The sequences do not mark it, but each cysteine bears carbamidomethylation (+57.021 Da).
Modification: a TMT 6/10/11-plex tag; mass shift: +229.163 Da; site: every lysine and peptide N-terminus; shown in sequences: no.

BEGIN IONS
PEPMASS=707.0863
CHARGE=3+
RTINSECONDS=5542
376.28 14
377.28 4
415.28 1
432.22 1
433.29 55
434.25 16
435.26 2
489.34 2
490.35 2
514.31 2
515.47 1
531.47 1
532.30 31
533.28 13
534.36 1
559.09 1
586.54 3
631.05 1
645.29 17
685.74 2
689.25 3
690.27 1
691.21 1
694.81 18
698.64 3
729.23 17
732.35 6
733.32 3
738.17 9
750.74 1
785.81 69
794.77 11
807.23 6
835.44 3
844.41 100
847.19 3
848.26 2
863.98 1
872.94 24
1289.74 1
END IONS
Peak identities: 376.28 y1 +K; 433.29 y2 +G; 532.30 y3 +V; 645.29 y4 +L; 847.19 b5; 738.17 b12++; 794.77 b13++ +L; 844.41 b14++ +V; 872.94 b15++ +G; 785.81 b13-H2O++; 694.81 y12++ or b11++; 729.23 b12-H2O++ or b12-NH3++; 377.28 y1 13C; 434.25 y2 13C; 533.28 y3 13C
Putative peptide: LFEIDPTSGVVSLVGK
Confidence: 99%
Mods: only the fixed ones | Elemental formula: C92[13C]8H165N19[15N]2O28 | Bonds covered: 5 of 15 | Protein: Protocadherin-7 (PCDH7, O60245) | Residues: 791-806 | Order taken from the database: L1-D5, P6-S12

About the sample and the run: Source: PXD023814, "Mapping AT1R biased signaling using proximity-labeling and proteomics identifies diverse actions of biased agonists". The sample was sourced from Homo sapiens. The study maps proteins near the angiotensin II type 1 receptor (AT1R) after stimulation with six ligands of different bias (full agonist, partial agonist, G protein-biased and beta-arrestin-biased agonists) at 90 s, 10 min and 60 min, using APEX peroxidase proximity labeling in receptor-overexpressing cells. Biotinylated proteins were enriched and quantified by multiplexed TMT proteomics, with four independent experiments per time point. Experimental condition: material: cells (streptavidin-enriched proximity-labeled proteins); genotype: doxycycline-inducible AT1R-APEX overexpression; extract: biotin-streptavidin enrichment; method: TMT multiplexed labeling, Orbitrap. The proteins were cleaved with trypsin. Fragmentation method: CID. Fragment m/z values are accurate only to about 0.5.